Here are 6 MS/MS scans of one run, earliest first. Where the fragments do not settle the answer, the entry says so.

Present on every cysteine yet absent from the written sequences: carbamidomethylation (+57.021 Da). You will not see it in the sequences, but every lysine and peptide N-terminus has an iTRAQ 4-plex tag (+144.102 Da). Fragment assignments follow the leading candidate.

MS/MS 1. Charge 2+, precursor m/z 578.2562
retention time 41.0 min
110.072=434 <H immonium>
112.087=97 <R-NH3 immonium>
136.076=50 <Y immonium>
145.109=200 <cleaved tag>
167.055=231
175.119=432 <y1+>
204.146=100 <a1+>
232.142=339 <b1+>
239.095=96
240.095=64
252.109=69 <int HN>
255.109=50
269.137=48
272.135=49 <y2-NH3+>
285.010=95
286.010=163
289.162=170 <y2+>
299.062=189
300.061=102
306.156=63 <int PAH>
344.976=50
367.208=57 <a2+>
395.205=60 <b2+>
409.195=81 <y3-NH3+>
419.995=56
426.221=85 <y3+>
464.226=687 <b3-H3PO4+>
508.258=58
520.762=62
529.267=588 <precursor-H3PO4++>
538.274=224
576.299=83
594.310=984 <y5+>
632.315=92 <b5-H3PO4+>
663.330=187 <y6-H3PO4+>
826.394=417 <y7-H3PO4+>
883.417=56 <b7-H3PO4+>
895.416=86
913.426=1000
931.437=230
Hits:
1. SYS[Phospho]PAHNR (confidence 0.99)
Formula: C43[13C]3H71N15[15N]O17P; Neutral mass: 1154.498 Da

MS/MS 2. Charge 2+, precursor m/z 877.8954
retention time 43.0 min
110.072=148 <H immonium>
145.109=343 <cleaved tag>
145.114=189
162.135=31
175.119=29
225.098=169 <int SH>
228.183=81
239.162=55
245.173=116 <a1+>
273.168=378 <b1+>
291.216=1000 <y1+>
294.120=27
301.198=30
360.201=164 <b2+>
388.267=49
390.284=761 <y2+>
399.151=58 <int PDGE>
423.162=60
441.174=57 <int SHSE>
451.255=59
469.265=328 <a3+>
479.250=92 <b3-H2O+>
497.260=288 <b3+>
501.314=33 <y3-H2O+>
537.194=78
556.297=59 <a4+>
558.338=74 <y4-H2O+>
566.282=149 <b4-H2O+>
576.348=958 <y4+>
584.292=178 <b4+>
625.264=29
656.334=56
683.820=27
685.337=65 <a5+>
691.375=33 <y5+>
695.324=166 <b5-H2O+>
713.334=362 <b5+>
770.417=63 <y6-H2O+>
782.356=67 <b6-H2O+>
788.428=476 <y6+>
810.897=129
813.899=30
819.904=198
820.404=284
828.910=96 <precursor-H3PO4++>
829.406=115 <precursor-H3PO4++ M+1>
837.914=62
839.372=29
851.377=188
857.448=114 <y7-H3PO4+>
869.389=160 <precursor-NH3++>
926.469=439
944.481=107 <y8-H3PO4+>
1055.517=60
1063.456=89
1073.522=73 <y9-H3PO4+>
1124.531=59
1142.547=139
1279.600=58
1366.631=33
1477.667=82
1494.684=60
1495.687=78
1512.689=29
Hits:
1. QSHSESS[Phospho]PDGEVK (confidence 0.95)
Formula: C63[13C]6H112N19[15N]2O30P; Neutral mass: 1753.776 Da

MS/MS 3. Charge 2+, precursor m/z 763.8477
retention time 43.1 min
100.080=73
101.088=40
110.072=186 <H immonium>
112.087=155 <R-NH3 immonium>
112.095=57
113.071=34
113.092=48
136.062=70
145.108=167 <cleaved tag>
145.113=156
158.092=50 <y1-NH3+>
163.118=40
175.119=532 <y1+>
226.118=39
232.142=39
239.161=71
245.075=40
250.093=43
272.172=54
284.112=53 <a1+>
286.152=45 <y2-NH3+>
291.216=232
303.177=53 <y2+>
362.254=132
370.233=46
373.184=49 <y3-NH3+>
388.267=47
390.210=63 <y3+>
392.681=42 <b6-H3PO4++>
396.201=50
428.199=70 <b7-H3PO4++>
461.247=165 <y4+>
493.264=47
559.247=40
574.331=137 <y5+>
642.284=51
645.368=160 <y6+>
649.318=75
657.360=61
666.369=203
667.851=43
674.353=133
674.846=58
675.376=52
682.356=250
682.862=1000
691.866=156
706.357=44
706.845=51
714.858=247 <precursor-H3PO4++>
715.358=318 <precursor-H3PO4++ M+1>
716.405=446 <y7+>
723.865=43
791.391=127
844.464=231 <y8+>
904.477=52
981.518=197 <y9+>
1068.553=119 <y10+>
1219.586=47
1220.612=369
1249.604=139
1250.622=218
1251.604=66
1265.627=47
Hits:
1. S[Phospho]M[Oxidation]SHQAAIASQR (confidence 0.60)
2. SM[Oxidation]S[Phospho]HQAAIASQR (confidence 0.40)
The peaks do not settle the modification site.
Neutral mass: 1525.681 Da

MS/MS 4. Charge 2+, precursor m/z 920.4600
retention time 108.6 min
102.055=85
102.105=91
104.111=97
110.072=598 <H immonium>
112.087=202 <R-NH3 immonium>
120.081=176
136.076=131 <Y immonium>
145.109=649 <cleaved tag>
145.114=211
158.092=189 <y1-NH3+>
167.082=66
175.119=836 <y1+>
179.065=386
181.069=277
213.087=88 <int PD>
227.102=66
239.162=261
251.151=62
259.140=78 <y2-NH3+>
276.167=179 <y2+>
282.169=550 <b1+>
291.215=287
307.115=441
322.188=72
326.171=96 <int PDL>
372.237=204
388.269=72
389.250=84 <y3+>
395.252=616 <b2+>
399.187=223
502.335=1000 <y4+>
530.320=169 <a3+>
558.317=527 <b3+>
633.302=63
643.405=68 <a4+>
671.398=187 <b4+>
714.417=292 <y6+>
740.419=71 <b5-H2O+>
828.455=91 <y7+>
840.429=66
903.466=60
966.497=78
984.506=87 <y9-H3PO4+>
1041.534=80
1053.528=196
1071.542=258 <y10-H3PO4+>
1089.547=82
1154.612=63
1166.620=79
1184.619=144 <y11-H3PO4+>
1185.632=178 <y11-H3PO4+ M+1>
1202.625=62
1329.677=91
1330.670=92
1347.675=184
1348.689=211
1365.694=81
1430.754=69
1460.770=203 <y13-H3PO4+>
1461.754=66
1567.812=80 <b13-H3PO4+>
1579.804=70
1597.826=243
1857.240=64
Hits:
1. HLYISSS[Phospho]NPDLITR (confidence 0.60)
2. HLYISS[Phospho]SNPDLITR (confidence 0.35)
3. HLYIS[Phospho]SSNPDLITR (confidence 0.05)
The peaks do not settle the modification site.
Neutral mass: 1838.905 Da

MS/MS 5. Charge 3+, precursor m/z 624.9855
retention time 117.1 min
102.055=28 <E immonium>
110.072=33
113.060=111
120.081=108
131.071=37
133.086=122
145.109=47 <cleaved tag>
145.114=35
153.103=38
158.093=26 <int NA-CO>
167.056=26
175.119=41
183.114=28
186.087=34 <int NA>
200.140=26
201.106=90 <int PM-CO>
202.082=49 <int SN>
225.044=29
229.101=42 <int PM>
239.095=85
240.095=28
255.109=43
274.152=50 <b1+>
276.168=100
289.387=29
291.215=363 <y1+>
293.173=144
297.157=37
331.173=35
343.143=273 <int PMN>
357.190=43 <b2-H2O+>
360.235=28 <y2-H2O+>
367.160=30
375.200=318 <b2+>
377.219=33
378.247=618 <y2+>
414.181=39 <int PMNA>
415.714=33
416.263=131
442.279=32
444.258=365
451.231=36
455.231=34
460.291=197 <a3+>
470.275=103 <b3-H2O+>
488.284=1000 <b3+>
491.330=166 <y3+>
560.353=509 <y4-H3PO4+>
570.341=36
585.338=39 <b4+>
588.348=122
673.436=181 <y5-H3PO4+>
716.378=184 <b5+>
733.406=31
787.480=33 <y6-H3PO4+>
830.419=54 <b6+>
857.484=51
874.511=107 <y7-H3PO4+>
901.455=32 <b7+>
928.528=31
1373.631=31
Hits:
1. ETIPMNASNLS[Phospho]LSK (confidence 0.99)
Formula: C71[13C]6H134N19[15N]2O28PS; Neutral mass: 1871.935 Da

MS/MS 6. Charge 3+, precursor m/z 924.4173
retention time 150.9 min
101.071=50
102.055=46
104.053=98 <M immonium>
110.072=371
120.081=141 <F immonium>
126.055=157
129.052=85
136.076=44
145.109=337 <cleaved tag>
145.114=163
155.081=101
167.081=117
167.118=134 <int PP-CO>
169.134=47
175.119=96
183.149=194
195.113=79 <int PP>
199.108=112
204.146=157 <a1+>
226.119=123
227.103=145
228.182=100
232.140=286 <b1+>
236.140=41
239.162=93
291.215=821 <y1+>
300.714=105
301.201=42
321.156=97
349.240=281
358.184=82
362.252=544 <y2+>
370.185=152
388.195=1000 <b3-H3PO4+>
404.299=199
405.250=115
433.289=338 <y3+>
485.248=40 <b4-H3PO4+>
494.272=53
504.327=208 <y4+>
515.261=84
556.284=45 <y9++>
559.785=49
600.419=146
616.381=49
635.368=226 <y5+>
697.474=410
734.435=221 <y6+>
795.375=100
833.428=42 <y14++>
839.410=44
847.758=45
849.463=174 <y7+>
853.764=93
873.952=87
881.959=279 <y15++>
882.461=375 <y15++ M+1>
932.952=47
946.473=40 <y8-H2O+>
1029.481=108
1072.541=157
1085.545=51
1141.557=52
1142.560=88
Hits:
1. SSS[Phospho]PASTS[Phospho]PPRGLMFDDVMAAAK (confidence 0.45)
2. SSS[Phospho]PAS[Phospho]TSPPRGLMFDDVMAAAK (confidence 0.20)
3. SSS[Phospho]PAST[Phospho]SPPRGLMFDDVMAAAK (confidence 0.10)
4. SS[Phospho]SPASTS[Phospho]PPRGLMFDDVMAAAK (confidence 0.05)
5. none of these (confidence 0.20)
The peaks do not settle the modification site.
Neutral mass: 2770.230 Da

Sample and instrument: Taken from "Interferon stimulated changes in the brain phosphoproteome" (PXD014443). The sample material stems from Mus musculus. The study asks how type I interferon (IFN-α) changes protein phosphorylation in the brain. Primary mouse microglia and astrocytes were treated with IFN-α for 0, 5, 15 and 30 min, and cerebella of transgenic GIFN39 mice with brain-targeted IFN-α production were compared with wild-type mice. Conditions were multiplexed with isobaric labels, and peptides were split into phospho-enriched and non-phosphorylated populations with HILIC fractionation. Conditions of this sample: material: primary astrocytes; extract: singly phosphorylated peptides; fraction: 2. Peptides were generated by digestion with trypsin. MS/MS acquired on Q Exactive.